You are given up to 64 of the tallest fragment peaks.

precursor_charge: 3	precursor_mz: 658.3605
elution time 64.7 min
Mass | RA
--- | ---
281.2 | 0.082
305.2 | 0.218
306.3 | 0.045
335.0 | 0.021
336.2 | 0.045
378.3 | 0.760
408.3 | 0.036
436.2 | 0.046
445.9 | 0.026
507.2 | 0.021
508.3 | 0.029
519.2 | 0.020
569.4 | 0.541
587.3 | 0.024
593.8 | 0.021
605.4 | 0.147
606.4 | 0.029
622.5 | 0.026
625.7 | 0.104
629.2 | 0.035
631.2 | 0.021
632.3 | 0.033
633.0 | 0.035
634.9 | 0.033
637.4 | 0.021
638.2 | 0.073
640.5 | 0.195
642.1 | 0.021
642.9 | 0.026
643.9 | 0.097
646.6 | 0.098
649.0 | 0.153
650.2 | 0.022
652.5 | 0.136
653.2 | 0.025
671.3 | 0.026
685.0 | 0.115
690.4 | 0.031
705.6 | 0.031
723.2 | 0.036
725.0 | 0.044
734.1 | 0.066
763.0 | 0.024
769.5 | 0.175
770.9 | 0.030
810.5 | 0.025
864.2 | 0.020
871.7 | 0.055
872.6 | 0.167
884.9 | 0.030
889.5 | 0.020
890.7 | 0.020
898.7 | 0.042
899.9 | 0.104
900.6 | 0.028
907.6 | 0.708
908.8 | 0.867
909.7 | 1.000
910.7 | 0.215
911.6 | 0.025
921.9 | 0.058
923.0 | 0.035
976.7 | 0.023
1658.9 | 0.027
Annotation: 408.3 -> a1, 436.2 -> b1, 507.2 -> b2, 508.3 -> y2, 605.4 -> y3, 606.4 -> y3 isotope, 646.6 -> y10++, 652.5 -> precursor-H2O+++, 685.0 -> b11++, 690.4 -> y11++, 769.5 -> y13++, 976.7 -> y6
Interpretation: [+304.2071]-MASSSGTATNRPGK[+304.2071]
Confidence in the match: 0.99
Modified residues: a TMTpro tag on the N-terminus and a TMTpro tag on K14
Formula: C69[13C]14H143N21[15N]4O27S
Theoretical neutral mass: 1972.0657 Da
Error: -3.1 ppm
Protein: MAX gene-associated protein (MGA, Q8IWI9)
Position in protein: 1503-1516
Taxon: Homo sapiens
Neutral mass: 1972.060 Da
Residues the ladder does not order: S5-A8, T9-R11, G13-K14

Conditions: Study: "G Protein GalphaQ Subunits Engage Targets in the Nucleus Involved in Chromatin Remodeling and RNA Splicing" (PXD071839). In terms of species, the sample is from Homo sapiens. Conditions of this sample: strain: HEK293A; material: cells; extract: streptavidin pulldown of biotinylated proteins; multiplexed conditions: Galphaq(Q209L)-TurboID, Galphaq(wild type)-TurboID, TurboID-CaaX control. Digestion was done with trypsin. Instrument: Orbitrap Fusion (fragmentation by CID). The fragment scans are low resolution (about ±0.5 m/z).